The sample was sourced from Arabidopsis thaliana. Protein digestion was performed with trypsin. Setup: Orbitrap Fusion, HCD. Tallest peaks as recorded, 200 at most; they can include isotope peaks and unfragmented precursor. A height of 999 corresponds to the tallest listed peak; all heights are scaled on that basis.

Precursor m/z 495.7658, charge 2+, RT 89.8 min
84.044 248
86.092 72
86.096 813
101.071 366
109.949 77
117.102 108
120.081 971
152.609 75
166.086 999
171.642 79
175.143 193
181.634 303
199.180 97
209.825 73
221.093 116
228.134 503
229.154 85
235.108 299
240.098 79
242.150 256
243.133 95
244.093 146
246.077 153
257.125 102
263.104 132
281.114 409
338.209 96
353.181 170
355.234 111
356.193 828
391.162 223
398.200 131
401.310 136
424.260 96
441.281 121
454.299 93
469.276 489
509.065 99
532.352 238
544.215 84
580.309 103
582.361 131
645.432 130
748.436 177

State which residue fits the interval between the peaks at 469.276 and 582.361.
The match is leucine or isoleucine (L/I): gap 113.085, residue mass 113.084.

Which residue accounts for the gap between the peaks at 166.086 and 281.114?
Taking the difference yields 115.028, in agreement with aspartate (D), residue mass 115.027.

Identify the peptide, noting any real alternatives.
* VQQLLQDF (near certain)

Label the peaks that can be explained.
84.044 immonium Q-17, 86.096 immonium L/I, 101.071 immonium Q, 120.081 immonium F, 166.086 y1, 228.134 b2, 242.150 int(QL), 244.093 int(QD), 257.125 int(QQ), 263.104 y2-18, 281.114 y2, 355.234 int(QLL), 356.193 b3, 391.162 y3-18, 441.281 a4, 469.276 b4, 582.361 b5